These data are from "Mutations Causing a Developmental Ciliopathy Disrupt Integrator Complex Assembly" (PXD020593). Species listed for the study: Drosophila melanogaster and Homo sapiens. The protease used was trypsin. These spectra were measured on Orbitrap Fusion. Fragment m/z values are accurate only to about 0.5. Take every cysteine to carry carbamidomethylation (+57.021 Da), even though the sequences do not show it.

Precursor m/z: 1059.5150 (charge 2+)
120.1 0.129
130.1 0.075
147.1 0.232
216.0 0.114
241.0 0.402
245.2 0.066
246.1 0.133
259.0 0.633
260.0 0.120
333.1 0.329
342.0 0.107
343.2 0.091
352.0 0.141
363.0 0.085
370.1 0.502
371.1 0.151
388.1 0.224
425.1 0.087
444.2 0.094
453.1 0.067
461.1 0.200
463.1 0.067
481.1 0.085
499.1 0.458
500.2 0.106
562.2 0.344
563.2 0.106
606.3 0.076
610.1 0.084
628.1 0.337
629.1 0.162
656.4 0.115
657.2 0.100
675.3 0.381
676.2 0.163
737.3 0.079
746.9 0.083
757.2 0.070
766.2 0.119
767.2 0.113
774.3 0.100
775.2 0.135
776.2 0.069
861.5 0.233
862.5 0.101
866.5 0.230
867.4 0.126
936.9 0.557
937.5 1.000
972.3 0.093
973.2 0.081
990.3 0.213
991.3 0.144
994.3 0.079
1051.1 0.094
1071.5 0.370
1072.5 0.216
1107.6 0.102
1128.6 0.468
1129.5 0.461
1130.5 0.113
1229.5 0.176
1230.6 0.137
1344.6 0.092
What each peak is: 147.1: y1 +K; 246.1: y2 +V; 333.1: y3 +S; 461.1: y4 +Q; 562.2: y5 +T; 675.3: y6 +L; 774.3: y7 +V; 861.5: y8 +S; 1071.5: y10 +PL; 1128.6: y11 +G; 1229.5: y12 +T; 241.0: b2 +(pyro)-QE; 370.1: b3 +E; 499.1: b4 +E; 628.1: b5 +E; 775.2: b6 +F; 990.3: b8 +NT; 130.1: y1-NH3; 444.2: y4-NH3; 606.3: y12-H2O 2+; 352.0: b3-H2O; 481.1: b4-H2O; 610.1: b5-H2O; 757.2: b6-H2O; 972.3: b8-H2O; 342.0: a3; 120.1: imm F; 371.1: b3 M+1; 500.2: b4 M+1; 563.2: y5 M+1; 629.1: b5 M+1; 676.2: y6 M+1; 776.2: b6 M+1; 862.5: y8 M+1; 991.3: b8 M+1; 1072.5: y10 M+1; 1230.6: y12 M+1
ID: (pyro)-QEEEEFNTGPLSVLTQSVK, firm
Share of listed intensity explained: 59%
Backbone bonds with an ion: 16 of 18
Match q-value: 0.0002
Protein match: Probable small nuclear ribonucleoprotein Sm D2 (SmD2, Q9VI10)
Position in protein: 18-36
Protein's organism: Drosophila melanogaster